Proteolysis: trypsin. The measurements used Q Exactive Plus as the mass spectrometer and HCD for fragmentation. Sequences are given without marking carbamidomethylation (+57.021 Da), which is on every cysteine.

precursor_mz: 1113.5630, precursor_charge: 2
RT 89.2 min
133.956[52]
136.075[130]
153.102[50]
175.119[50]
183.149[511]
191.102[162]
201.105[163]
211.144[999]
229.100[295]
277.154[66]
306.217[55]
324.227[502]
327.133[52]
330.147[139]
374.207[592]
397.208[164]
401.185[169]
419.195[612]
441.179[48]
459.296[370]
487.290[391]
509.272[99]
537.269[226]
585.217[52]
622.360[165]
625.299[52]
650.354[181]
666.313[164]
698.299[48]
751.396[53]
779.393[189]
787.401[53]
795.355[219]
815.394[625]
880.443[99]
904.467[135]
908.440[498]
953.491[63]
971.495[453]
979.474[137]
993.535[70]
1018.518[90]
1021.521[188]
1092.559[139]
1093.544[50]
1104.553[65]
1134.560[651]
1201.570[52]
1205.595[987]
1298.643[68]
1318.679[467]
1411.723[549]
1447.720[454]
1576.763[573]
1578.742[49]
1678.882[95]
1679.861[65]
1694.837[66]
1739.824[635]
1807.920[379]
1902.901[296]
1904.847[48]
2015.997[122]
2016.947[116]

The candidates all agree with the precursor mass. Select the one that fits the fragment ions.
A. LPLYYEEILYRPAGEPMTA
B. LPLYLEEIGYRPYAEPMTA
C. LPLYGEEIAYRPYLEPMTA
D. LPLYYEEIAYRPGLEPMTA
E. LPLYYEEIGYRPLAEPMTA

Result: D, LPLYYEEIAYRPGLEPMTA. Matched b and y ion counts: 20 for A, 12 for B, 12 for C, 24 for D and 20 for E.

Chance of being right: 99%
Labelled peaks: 191.10: y2 | 419.20: y4 | 815.39: y8 | 971.50: y9 | 1134.56: y10 | 1205.60: y11 | 1318.68: y12 | 1447.72: y13 | 1576.76: y14 | 1739.82: y15 | 1902.90: y16 | 211.14: b2 | 324.23: b3 | 487.29: b4 | 650.35: b5 | 779.39: b6 | 908.44: b7 | 1021.52: b8 | 1092.56: b9 | 1411.72: b11 | 1678.88: b14 | 1807.92: b15 | 904.47: b15²⁺ | 1018.52: b17²⁺ | 401.19: y4-H2O | 953.49: y9-H2O | 306.22: b3-H2O | 183.15: a2 | 459.30: a4 | 622.36: a5 | 751.40: a6 | 880.44: a7 | 1104.55: precursor-H2O²⁺ | 201.11: int PM-CO | 229.10: int PM | 277.15: int LY | 327.13: int YY | 330.15: int PMT | 374.21: int PLY | 397.21: int PGLE | 537.27: int PLYY | 585.22: int YYEE | 625.30: int PGLEPM | 666.31: int PLYYE | 795.36: int PLYYEE | 136.08: Y immonium